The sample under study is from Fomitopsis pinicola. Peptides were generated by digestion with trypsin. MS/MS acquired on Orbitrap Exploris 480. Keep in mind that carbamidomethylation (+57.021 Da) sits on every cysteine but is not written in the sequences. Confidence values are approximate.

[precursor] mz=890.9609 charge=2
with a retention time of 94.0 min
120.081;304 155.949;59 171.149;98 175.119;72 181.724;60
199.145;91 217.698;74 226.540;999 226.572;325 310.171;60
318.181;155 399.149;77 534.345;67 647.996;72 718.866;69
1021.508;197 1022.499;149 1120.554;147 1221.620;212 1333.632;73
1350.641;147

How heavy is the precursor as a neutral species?
The neutral mass is 1779.907 Da, from (m/z − 1.00728) × 2.

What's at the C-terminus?
Arginine (R).

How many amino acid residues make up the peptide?
The peptide has 15 residues.

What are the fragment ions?
imm(F) = 120.081; y10 = 1221.620; y8 = 1021.508; b3 = 318.181; y11 = 1350.641; y9 = 1120.554; y11-NH3 = 1333.632; y1 = 175.119; y4 = 534.345

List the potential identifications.
LGFLETVNEEDIFVR (secure)

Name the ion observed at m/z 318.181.
m/z: 318.181 | Ion: b3 | Description: the first 3 residues (LGF), charge 1+

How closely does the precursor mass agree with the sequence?
The error is +1.6 ppm, given a calculated m/z of 890.9594.

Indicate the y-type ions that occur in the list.
y1, y4, y8, y9, y10 and y11.

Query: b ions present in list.
b3.